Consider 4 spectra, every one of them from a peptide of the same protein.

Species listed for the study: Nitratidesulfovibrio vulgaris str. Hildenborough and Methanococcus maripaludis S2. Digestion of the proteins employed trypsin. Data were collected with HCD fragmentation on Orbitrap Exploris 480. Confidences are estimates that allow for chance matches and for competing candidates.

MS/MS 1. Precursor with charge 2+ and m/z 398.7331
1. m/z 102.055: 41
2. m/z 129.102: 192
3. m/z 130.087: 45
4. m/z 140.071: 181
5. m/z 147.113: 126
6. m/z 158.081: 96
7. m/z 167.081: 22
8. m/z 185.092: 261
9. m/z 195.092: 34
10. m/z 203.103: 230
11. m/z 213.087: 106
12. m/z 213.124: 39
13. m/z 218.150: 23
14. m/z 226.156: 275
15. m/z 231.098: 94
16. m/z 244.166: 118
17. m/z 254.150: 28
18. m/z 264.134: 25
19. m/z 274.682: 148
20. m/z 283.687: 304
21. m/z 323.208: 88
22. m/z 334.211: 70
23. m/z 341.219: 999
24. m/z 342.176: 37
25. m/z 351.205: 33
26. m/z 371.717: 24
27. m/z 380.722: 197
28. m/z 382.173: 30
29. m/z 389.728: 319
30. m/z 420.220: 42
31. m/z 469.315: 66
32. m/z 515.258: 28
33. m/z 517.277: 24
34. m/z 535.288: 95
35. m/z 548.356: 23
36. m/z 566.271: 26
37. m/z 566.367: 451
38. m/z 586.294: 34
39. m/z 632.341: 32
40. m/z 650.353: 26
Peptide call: ETPKPPK
Reliability: 0.99
Marked peaks:
| m/z | ion |
|---|---|
| 147.113 | y1 |
| 244.166 | y2 |
| 341.219 | y3 |
| 469.315 | y4 |
| 566.367 | y5 |
| 283.687 | y5++ |
| 334.211 | y6++ |
| 231.098 | b2 |
| 650.353 | b6 |
| 129.102 | y1-H2O |
| 130.087 | y1-NH3 |
| 226.156 | y2-H2O |
| 323.208 | y3-H2O |
| 213.087 | b2-H2O |
| 535.288 | b5-H2O |
| 632.341 | b6-H2O |
| 102.055 | a1 |
| 203.103 | a2 |
| 389.728 | parent-H2O++ |

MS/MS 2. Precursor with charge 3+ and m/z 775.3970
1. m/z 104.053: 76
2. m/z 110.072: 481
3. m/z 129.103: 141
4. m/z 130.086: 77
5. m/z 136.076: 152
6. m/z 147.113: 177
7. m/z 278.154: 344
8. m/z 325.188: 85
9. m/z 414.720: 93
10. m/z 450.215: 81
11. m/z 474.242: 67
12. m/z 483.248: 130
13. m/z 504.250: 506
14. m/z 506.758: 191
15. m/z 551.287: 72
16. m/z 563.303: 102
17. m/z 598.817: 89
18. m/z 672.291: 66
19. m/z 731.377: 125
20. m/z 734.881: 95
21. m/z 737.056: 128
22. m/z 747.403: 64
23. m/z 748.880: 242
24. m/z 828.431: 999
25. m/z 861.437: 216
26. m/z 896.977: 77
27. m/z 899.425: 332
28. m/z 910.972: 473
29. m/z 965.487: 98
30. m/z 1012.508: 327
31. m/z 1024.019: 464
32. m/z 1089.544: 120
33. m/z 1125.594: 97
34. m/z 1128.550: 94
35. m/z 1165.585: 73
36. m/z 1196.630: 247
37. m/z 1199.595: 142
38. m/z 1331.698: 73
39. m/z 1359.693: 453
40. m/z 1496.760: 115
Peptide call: DLGRDDLNIIAYHPGAVPEMK
Reliability: 0.99
Marked peaks:
| m/z | ion |
|---|---|
| 147.113 | y1 |
| 278.154 | y2 |
| 504.250 | y4 |
| 731.377 | y7 |
| 828.431 | y8 |
| 414.720 | y8++ |
| 965.487 | y9 |
| 483.248 | y9++ |
| 1128.550 | y10 |
| 1199.595 | y11 |
| 737.056 | y20+++ |
| 672.291 | b6 |
| 899.425 | b8 |
| 450.215 | b8++ |
| 1012.508 | b9 |
| 506.758 | b9++ |
| 1125.594 | b10 |
| 563.303 | b10++ |
| 1196.630 | b11 |
| 598.817 | b11++ |
| 1359.693 | b12 |
| 1496.760 | b13 |
| 748.880 | b13++ |
| 861.437 | b16++ |
| 910.972 | b17++ |
| 1024.019 | b19++ |
| 1089.544 | b20++ |
| 129.103 | y1-H2O |
| 130.086 | y1-NH3 |
| 474.242 | y9-H2O++ |
| 1331.698 | a12 |
| 325.188 | internal PGAV |
| 551.287 | internal PGAVPE |
| 104.053 | imm(M) |
| 110.072 | imm(H) |
| 136.076 | imm(Y) |

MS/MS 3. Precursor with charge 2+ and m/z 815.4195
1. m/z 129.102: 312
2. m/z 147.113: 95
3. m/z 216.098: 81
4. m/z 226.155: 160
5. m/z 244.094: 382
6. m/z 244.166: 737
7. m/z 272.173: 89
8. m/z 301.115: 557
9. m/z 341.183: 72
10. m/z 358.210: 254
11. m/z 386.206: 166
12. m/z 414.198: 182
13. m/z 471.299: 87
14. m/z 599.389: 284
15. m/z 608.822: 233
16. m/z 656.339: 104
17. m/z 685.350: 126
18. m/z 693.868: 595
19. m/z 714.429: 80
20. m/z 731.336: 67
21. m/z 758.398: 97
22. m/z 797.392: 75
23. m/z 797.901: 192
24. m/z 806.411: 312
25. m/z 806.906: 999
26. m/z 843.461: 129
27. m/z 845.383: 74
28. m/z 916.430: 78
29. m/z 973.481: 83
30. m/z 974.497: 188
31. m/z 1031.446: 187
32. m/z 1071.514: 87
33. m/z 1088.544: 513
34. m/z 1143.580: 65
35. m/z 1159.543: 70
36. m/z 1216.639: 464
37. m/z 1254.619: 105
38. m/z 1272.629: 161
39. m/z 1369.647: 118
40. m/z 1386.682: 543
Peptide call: NEGIKNMEDKLNPK
Reliability: 0.99
Marked peaks:
| m/z | ion |
|---|---|
| 147.113 | y1 |
| 244.166 | y2 |
| 358.210 | y3 |
| 471.299 | y4 |
| 599.389 | y5 |
| 843.461 | y7 |
| 974.497 | y8 |
| 1088.544 | y9 |
| 1216.639 | y10 |
| 608.822 | y10++ |
| 758.398 | y13++ |
| 244.094 | b2 |
| 301.115 | b3 |
| 414.198 | b4 |
| 656.339 | b6 |
| 916.430 | b8 |
| 1031.446 | b9 |
| 1159.543 | b10 |
| 1272.629 | b11 |
| 1386.682 | b12 |
| 129.102 | y1-H2O |
| 226.155 | y2-H2O |
| 341.183 | y3-NH3 |
| 1071.514 | y9-NH3 |
| 1254.619 | b11-H2O |
| 1369.647 | b12-NH3 |
| 216.098 | a2 |
| 386.206 | a4 |
| 806.411 | parent-H2O++ |
| 806.906 | parent-NH3++ |

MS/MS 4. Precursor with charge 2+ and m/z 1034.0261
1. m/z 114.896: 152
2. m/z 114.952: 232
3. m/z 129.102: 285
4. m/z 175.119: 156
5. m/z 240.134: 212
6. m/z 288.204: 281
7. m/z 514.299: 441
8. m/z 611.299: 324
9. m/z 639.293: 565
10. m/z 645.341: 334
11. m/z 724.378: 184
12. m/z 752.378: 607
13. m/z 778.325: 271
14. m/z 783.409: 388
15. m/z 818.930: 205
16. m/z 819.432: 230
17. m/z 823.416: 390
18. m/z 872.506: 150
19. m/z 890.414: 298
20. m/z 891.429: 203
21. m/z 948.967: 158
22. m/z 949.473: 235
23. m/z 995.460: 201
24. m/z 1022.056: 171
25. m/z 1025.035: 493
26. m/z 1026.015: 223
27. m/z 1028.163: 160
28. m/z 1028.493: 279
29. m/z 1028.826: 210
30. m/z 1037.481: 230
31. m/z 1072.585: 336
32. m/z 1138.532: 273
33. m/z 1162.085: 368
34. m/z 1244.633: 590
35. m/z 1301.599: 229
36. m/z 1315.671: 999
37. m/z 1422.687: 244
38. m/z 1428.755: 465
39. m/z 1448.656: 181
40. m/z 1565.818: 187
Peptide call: AVMEAHLAGDAEKVMPEIR
Reliability: 0.99
Marked peaks:
| m/z | ion |
|---|---|
| 175.119 | y1 |
| 288.204 | y2 |
| 514.299 | y4 |
| 645.341 | y5 |
| 872.506 | y7 |
| 1072.585 | y9 |
| 1244.633 | y11 |
| 1315.671 | y12 |
| 1428.755 | y13 |
| 1565.818 | y14 |
| 783.409 | y14++ |
| 818.930 | y15++ |
| 948.967 | y17++ |
| 639.293 | b6 |
| 752.378 | b7 |
| 823.416 | b8 |
| 995.460 | b10 |
| 611.299 | a6 |
| 724.378 | a7 |
| 819.432 | y15++ M+1 |
| 949.473 | y17++ M+1 |

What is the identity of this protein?
5,10-methenyltetrahydromethanopterin hydrogenase (hmd, Q6M0Z1, Methanococcus maripaludis).

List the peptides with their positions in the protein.
AVMEAHLAGDAEKVMPEIR (83-101), ETPKPPK (110-116), DLGRDDLNIIAYHPGAVPEMK (189-209), NEGIKNMEDKLNPK (299-312).

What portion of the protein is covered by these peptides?
The covered part amounts to 61 of 354 residues (17%).